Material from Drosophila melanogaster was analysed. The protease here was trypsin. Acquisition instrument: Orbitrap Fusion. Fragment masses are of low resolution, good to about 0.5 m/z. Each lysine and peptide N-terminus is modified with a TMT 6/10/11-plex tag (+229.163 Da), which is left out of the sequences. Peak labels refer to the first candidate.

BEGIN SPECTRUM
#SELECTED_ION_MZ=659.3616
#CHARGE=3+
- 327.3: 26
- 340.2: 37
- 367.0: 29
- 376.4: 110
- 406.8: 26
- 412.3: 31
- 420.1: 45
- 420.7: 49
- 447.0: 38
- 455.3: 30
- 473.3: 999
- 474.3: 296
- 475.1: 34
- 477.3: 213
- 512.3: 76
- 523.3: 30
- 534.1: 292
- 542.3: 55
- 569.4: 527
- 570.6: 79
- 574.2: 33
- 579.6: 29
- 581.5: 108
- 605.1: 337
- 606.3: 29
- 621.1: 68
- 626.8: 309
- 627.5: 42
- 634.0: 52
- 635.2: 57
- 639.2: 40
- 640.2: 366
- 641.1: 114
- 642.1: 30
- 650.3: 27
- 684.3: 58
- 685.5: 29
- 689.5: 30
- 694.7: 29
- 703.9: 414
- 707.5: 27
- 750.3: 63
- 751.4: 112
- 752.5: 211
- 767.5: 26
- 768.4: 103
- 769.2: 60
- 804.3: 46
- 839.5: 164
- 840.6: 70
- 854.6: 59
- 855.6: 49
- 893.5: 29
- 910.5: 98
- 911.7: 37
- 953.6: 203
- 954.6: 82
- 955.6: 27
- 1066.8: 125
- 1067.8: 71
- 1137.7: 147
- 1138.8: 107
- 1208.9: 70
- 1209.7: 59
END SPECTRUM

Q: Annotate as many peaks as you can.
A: 376.4 is y1, 406.8 is y6-H3PO4²⁺, 455.3 is y2-H2O, 473.3 is y2, 474.3 is y2 isotope, 477.3 is b6²⁺, 534.1 is b7²⁺, 542.3 is y3-H3PO4, 569.4 is b8²⁺, 605.1 is b9²⁺, 626.8 is p-H3PO4³⁺, 640.2 is y3, 641.1 is y3 isotope, 689.5 is b4-H2O, 703.9 is b11-H3PO4²⁺, 707.5 is b4, 751.4 is y4-NH3 or y12-H3PO4²⁺, 768.4 is y4, 769.2 is y4 isotope, 839.5 is y5, 840.6 is y5 isotope, 854.6 is b5, 910.5 is y6, 953.6 is b6, 954.6 is b6 isotope, 1066.8 is b7, 1067.8 is b7 isotope, 1137.7 is b8, 1138.8 is b8 isotope, 1208.9 is b9, 1209.7 is b9 isotope

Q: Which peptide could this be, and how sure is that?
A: FTQTFVLAAQS(ph)PK
Est. probability: 0.99

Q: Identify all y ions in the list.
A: y1, y2, y3, y4, y5 and y6.